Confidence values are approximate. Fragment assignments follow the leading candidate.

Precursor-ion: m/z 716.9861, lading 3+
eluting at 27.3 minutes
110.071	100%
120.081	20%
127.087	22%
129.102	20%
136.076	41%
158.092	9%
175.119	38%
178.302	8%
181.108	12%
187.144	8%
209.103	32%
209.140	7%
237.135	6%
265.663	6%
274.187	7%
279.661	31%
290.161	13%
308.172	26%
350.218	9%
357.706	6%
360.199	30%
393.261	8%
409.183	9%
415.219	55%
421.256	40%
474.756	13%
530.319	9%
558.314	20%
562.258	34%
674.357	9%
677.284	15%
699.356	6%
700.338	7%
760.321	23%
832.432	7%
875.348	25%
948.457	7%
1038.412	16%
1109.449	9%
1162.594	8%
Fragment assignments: 175.119: y1 +R; 360.199: y3 +NA; 562.258: y5 +SD; 677.284: y6 +D; 209.103: b2 +HA; 308.172: b3 +V; 421.256: b4 +I; 558.314: b5 +H; 279.661: b5++; 357.706: b7++ +VG; 415.219: b8++ +D; 158.092: y1-NH3; 760.321: y7-CH4SO; 875.348: y8-CH4SO; 1038.412: y9-CH4SO; 1109.449: y10-CH4SO; 290.161: b3-H2O; 181.108: a2; 393.261: a4; 530.319: a5; 209.140: internal HV-CO; 237.135: internal HV; 350.218: internal VIH; 409.183: internal HVGD; 110.071: immonium H; 120.081: immonium F; 136.076: immonium Y
Peptide matches:
- HAVIHVGDFAYDM(+15.99)DSDNAR (prob. 0.99)
Matched intensity: 83%
Bonds covered: 10 of 18
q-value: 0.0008
Species: Scylla paramamosain
Neutral mass: 2147.936 Da
Termini: one end was not made by the enzyme
Order taken from the database: H1-A2, V6-G7, F9-M13, S15-D16, N17-A18

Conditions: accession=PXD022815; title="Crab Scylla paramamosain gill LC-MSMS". Organism(s): Scylla paramamosain. The proteins had been digested by trypsin. Precursors were fragmented using HCD; instrument: Orbitrap Fusion Lumos.